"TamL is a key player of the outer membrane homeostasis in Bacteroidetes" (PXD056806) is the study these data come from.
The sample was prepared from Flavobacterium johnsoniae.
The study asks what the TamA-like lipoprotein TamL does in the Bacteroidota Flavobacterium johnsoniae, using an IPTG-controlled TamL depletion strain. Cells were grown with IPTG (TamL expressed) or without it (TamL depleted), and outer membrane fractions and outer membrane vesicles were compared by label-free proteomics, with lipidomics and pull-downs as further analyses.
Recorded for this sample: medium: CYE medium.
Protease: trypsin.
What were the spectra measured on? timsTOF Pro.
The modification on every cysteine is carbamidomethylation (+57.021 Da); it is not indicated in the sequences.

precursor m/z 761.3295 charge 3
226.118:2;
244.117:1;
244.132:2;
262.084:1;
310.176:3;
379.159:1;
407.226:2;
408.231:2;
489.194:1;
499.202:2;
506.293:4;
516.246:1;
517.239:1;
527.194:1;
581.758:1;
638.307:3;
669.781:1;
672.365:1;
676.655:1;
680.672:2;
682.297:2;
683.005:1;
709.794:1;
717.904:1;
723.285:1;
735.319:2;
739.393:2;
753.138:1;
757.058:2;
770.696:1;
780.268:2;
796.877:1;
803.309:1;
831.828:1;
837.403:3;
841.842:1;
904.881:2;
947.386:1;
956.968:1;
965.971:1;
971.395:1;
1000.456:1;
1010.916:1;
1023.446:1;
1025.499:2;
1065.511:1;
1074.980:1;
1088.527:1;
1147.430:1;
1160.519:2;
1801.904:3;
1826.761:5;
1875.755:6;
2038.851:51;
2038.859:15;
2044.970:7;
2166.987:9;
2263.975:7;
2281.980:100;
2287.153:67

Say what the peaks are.
ion	m/z
y2	310.176
y3	407.226
y4	506.293
y7	837.403
y9++	516.246
y10	1160.519
y15	1826.761
y16++	971.395
y17	2038.851
y18	2166.987
b2	244.132
b12++	723.285
b16	1875.755
y14-NH3++	831.828
y15-H2O++	904.881
y17-H2O++	1010.916
y18-H2O++	1074.980
b2-H2O	226.118
prec	2281.980
internal-PDFE	489.194
internal-PDFECM	780.268

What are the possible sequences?
DKPDFECMVEGHTDDVPYK, 99%

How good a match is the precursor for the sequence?
The calculated m/z comes out at 761.3295, for an error of 0.0 ppm.

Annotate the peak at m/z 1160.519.
m/z 1160.519: y10, the last 10 residues (EGHTDDVPYK), charge 1+.

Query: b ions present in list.
b2, b12 and b16.

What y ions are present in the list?
y2, y3, y4, y7, y9, y10, y15, y16, y17 and y18.